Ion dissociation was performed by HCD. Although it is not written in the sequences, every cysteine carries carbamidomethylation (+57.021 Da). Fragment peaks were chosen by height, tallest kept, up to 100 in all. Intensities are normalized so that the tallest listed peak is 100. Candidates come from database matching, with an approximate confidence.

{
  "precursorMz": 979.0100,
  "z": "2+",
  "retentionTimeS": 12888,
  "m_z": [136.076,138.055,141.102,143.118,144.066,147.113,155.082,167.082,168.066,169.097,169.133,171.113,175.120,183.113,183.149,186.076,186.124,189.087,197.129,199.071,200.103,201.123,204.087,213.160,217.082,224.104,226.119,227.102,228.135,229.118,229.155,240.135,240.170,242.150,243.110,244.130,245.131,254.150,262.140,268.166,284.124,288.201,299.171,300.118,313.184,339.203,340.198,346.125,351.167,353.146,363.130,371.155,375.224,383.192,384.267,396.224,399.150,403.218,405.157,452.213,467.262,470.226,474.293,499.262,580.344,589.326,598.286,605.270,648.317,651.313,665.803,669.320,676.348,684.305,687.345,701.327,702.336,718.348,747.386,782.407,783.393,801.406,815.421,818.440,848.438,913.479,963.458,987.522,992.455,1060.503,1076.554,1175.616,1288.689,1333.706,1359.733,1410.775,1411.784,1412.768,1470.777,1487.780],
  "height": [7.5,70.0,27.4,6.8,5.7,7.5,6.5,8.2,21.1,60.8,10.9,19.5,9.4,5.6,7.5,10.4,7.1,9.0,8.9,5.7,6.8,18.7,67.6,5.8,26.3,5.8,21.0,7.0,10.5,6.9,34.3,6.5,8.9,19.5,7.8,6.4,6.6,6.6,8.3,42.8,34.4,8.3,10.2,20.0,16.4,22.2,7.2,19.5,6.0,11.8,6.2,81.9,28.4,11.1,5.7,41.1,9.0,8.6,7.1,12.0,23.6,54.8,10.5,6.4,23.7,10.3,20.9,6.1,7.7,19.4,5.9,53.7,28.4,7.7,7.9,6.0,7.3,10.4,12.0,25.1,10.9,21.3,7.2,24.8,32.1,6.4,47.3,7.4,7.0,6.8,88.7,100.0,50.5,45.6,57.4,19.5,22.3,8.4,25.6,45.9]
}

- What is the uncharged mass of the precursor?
  1956.005 Da, obtained as 2 × (m/z − 1.00728).

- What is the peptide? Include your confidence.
  SDPAVQAIVLDTASDVLDK
Assignment confidence: near certain

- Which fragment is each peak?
  141.102 internal-PA-CO | 143.118 internal-AV-CO | 147.113 y1 | 169.097 internal-PA | 171.113 internal-AV | 189.087 internal-DT-CO | 199.071 internal-DT-H2O | 200.103 internal-QA | 201.123 internal-LD-CO | 213.160 internal-IV | 217.082 internal-DT | 228.135 internal-VQ | 229.118 internal-LD | 244.130 y2-H2O | 262.140 y2 | 268.166 internal-PAV | 284.124 internal-DPA | 299.171 internal-AVQ | 300.118 b3 | 353.146 b4-H2O | 371.155 b4 | 375.224 y3 | 383.192 internal-DPAV | 396.224 internal-PAVQ | 452.213 b5-H2O | 467.262 internal-PAVQA | 470.226 b5 | 474.293 y4 | 580.344 internal-PAVQAI | 589.326 y5 | 598.286 b6 | 651.313 b7-H2O | 669.320 b7 | 676.348 y6 | 747.386 y7 | 782.407 b8 | 848.438 y8 | 963.458 y9 | 1076.554 y10 | 1175.616 y11 | 1288.689 y12 | 1359.733 y13 | 1470.777 y14-NH3 | 1487.780 y14

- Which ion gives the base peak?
  For m/z 1175.616, the assignment is y11: the last 11 residues (VLDTASDVLDK), charge 1+.

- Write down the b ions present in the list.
  b3, b4, b5, b6, b7 and b8.

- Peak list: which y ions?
  y1, y2, y3, y4, y5, y6, y7, y8, y9, y10, y11, y12, y13 and y14.

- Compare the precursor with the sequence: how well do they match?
  The expected m/z is 979.0099, making the error +0.2 ppm.